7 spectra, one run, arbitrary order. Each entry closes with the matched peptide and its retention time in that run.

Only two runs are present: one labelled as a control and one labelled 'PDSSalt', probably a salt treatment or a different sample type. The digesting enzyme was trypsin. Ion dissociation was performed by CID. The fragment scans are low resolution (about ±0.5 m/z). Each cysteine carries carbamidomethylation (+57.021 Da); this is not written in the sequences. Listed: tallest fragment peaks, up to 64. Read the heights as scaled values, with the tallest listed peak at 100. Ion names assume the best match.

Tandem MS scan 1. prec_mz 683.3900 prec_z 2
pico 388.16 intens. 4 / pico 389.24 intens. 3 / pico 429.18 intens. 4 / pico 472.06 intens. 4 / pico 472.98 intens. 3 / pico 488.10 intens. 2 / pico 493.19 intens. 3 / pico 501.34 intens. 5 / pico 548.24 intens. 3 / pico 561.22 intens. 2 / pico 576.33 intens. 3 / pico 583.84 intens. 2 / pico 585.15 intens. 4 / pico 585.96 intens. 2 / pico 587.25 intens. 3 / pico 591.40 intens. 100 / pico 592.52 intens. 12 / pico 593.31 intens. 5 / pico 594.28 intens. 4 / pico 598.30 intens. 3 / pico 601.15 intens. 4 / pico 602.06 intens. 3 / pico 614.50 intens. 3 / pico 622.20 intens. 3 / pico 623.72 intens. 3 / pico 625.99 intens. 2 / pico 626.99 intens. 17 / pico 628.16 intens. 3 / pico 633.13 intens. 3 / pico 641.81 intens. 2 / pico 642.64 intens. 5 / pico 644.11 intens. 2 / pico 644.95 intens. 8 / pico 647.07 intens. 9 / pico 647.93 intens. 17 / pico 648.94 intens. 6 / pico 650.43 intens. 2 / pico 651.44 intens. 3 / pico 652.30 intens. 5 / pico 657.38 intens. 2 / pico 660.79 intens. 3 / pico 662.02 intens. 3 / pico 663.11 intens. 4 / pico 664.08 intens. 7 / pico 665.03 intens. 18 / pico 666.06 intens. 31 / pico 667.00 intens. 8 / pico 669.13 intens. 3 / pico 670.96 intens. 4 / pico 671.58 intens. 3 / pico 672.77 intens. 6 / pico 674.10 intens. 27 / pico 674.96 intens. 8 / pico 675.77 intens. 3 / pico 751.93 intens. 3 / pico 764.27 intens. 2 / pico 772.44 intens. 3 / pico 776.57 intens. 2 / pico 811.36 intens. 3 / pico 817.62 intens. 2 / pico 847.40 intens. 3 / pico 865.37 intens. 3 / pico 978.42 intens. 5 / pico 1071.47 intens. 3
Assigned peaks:
388.16,y3
501.34,y4
614.50,y5
772.44,y7
591.40,y11(2+)
626.99,y12(2+)
665.03,b7
865.37,b9
978.42,b10
647.07,b7-18
847.40,b9-18
674.10,parent-18(2+)
Candidates, best first:
1. [+42.0106]-AAPPSQASLLLQK	99%
Retention time: 61.5 min

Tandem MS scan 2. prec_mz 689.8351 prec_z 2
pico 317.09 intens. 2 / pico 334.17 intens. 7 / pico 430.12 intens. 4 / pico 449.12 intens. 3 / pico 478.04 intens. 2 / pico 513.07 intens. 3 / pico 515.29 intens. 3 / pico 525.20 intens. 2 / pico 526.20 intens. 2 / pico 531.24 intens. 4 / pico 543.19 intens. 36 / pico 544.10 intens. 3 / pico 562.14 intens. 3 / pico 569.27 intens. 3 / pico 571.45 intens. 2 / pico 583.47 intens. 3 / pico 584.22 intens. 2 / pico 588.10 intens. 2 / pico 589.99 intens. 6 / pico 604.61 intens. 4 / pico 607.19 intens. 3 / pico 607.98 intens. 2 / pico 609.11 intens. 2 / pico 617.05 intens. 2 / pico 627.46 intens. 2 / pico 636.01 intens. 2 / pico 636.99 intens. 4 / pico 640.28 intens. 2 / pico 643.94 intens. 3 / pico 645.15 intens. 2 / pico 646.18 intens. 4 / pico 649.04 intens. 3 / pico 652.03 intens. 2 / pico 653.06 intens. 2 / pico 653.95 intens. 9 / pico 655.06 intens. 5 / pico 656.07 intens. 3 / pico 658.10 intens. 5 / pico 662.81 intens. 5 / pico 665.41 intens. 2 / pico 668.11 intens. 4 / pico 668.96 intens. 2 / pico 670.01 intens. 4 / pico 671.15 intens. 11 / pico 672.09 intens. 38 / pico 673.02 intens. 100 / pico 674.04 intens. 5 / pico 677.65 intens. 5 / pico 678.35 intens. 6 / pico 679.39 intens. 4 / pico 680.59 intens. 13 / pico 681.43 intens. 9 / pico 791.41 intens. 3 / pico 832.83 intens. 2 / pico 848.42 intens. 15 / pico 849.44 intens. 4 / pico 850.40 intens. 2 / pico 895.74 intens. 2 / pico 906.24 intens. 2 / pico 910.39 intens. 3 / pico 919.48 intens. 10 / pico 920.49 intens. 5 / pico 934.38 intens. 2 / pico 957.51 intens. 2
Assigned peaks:
678.35,y5
791.41,y6
919.48,y8
848.42,y7 or b9
680.59,parent-18(2+)
920.49,y8+i
Candidates, best first:
1. AESTAAGLM[+15.9949]DQLR	99%
Retention time: 52.7 min

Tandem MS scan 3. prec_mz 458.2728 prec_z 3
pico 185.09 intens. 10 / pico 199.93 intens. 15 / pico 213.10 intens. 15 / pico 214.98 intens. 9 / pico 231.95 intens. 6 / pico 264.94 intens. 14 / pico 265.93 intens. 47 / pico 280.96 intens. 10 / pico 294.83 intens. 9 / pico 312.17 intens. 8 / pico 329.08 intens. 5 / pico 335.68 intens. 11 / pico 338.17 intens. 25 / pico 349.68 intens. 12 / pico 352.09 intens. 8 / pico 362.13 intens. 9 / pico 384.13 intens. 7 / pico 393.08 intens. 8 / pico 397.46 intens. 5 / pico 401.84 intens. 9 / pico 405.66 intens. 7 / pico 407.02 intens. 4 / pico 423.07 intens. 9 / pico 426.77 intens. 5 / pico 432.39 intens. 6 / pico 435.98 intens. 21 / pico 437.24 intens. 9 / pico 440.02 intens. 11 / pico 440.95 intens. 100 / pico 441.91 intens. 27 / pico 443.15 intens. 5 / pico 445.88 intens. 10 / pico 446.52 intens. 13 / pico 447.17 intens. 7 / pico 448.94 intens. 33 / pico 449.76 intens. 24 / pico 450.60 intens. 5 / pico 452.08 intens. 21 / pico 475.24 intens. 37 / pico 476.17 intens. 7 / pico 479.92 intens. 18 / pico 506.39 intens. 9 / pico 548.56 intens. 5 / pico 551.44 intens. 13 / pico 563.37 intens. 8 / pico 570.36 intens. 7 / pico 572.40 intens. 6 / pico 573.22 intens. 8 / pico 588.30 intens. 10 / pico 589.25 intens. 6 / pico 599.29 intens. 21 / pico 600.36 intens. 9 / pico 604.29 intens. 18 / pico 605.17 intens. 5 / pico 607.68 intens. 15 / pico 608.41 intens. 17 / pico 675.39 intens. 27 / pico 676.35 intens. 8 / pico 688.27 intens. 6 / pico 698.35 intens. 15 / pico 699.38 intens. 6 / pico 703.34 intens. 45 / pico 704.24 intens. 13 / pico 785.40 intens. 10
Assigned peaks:
362.13,y3
475.24,y4
588.30,y5
294.83,y5(2+)
675.39,y6
338.17,y6(2+)
573.22,y10(2+)
599.29,b5
698.35,b6
349.68,b6(2+)
785.40,b7
393.08,b7(2+)
506.39,b9(2+)
440.95,b8-18(2+)
476.17,y4+i
600.36,b5+i
676.35,y6+i
699.38,b6+i
Candidates, best first:
1. KVLEEVSILQSK	99%
Retention time: 42.9 min

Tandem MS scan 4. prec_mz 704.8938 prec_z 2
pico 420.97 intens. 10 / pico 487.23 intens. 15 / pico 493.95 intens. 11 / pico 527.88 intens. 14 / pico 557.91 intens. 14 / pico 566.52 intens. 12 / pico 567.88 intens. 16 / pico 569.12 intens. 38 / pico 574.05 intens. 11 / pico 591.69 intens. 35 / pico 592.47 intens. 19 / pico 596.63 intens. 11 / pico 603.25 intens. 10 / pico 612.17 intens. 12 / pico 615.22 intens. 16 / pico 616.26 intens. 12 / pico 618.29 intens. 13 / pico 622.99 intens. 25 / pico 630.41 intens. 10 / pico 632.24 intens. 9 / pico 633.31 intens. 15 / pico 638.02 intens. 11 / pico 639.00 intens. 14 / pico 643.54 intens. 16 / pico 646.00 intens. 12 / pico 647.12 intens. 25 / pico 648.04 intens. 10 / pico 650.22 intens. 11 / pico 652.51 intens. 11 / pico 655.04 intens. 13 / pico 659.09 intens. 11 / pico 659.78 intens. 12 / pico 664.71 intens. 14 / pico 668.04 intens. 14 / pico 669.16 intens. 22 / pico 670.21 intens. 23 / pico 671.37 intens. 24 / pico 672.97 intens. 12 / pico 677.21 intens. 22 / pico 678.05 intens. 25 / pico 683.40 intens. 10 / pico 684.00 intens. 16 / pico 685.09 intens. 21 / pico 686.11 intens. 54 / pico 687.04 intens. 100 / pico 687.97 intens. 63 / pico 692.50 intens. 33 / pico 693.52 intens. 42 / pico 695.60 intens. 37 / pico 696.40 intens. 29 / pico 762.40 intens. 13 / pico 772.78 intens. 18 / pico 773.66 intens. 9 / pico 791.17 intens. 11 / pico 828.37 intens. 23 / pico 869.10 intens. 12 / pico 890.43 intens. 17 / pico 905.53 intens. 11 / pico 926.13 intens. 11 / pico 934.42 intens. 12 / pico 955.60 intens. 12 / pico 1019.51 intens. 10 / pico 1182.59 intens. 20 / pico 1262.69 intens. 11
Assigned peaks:
487.23,y4
615.22,y5
762.40,y6
890.43,y7
1019.51,y8
1182.59,y9
591.69,y9(2+)
647.12,b5
1262.69,b10
695.60,parent-18(2+)
648.04,b5+i
Candidates, best first:
1. LLYEQFQNLLK	99%
Retention time: 73.9 min

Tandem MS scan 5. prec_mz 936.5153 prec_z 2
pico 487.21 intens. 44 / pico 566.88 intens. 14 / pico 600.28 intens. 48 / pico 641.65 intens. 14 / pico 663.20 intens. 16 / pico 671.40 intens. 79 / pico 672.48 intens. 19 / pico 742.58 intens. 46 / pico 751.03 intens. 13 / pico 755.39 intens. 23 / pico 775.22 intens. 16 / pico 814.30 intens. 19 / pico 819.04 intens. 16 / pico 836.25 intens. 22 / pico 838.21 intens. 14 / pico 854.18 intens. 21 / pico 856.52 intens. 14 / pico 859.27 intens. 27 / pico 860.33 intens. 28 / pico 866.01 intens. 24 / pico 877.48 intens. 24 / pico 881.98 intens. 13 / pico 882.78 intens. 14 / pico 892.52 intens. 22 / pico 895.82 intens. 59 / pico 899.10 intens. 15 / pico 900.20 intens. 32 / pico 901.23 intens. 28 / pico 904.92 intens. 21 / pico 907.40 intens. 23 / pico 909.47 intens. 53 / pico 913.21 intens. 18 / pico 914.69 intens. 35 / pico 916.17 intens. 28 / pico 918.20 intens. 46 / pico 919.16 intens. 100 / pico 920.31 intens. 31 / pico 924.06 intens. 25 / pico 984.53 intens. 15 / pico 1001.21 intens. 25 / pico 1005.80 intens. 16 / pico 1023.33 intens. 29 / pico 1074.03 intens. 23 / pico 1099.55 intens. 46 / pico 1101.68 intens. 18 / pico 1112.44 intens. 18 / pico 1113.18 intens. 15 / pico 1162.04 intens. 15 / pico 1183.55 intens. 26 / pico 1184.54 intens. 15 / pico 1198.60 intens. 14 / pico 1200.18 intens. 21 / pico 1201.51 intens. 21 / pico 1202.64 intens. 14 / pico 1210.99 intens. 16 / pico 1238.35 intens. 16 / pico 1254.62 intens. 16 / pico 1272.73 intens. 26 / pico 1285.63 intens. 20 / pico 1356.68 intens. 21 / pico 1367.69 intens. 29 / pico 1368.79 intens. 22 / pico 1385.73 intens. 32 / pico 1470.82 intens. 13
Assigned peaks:
487.21,y4
600.28,y5
671.40,y6
742.58,y7
984.53,y9
1099.55,y10
1198.60,y11
1285.63,y12
1356.68,y13
1201.51,b12
1272.73,b13
1385.73,b14
755.39,b8-18
1112.44,b11-18
1183.55,b12-18
1254.62,b13-18
1367.69,b14-18
672.48,y6+i
1184.54,b12-18+i
1202.64,b12+i
1368.79,b14-18+i
Candidates, best first:
1. GTLMLASVDELAAIQALR	99%
Retention time: 85.0 min

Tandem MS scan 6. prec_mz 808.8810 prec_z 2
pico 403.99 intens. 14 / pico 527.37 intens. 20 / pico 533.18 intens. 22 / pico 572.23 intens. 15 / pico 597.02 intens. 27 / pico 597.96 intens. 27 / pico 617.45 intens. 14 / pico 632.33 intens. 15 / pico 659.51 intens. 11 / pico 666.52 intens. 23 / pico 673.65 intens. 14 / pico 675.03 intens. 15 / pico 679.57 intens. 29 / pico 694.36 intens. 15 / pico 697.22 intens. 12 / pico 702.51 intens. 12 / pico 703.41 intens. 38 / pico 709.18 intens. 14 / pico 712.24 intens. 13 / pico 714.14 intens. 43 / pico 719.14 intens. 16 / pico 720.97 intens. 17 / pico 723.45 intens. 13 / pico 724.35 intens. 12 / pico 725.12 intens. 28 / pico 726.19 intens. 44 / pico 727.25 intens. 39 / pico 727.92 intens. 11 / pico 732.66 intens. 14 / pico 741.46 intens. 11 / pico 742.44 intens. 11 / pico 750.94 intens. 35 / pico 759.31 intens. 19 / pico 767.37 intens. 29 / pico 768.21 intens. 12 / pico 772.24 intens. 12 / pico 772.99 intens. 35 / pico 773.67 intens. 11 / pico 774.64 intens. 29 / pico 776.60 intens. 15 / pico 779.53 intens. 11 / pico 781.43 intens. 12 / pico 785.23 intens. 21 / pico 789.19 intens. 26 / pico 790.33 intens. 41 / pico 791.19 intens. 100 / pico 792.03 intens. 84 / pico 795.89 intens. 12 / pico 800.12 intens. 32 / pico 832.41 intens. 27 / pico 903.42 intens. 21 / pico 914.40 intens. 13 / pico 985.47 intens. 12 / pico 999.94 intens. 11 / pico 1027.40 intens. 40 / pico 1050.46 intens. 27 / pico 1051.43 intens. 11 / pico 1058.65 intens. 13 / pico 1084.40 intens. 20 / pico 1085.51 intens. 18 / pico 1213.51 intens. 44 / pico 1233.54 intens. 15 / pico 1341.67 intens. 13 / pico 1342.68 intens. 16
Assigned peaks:
533.18,y4
632.33,y5
703.41,y6
832.41,y7
903.42,y8
1050.46,y9
1213.51,y10
1341.67,y11
714.14,b5
785.23,b6
914.40,b7
985.47,b8
1084.40,b9
1342.68,b11
697.22,b5-17
767.37,b6-18
800.12,parent-18(2+)
768.21,b6-18+i
1051.43,y9+i
Candidates, best first:
1. FQQYFAEAVEEQK	99%
Retention time: 52.5 min

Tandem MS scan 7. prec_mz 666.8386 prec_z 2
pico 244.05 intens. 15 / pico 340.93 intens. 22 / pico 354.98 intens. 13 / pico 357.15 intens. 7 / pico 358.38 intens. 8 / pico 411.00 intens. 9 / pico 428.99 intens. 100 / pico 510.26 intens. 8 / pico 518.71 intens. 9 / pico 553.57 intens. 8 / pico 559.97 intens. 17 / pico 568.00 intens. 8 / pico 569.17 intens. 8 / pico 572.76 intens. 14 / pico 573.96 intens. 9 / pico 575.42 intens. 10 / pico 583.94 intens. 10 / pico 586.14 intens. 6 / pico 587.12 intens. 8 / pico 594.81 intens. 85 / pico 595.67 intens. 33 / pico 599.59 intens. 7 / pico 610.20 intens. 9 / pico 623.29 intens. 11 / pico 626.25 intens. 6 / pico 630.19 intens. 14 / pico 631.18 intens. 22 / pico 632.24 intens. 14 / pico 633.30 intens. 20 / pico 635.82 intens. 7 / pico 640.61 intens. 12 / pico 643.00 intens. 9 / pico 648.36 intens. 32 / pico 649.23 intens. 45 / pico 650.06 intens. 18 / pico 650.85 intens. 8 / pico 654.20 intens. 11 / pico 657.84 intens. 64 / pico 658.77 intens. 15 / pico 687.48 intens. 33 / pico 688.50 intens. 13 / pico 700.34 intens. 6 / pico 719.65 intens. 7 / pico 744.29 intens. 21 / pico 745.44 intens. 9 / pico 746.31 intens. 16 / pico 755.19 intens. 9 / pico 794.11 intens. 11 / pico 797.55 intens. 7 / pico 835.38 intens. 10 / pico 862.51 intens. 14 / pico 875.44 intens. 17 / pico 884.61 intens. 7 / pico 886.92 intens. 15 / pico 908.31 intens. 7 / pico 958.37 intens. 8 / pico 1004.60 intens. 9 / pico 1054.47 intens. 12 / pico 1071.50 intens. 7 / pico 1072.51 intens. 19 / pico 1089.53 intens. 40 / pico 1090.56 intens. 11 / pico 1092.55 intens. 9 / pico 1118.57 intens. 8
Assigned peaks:
244.05,y2
357.15,y3
633.30,y5
746.31,y6
875.44,y7
1004.60,y8
1118.57,y9
559.97,y9(2+)
587.12,b5
700.34,b6
1089.53,b9
569.17,b5-18
958.37,b8-18
1071.50,b9-18
1072.51,b9-17
657.84,parent-18(2+)
1090.56,b9+i
Candidates, best first:
1. LTNEEIM[+15.9949]EIPK	99%
Retention time: 50.6 min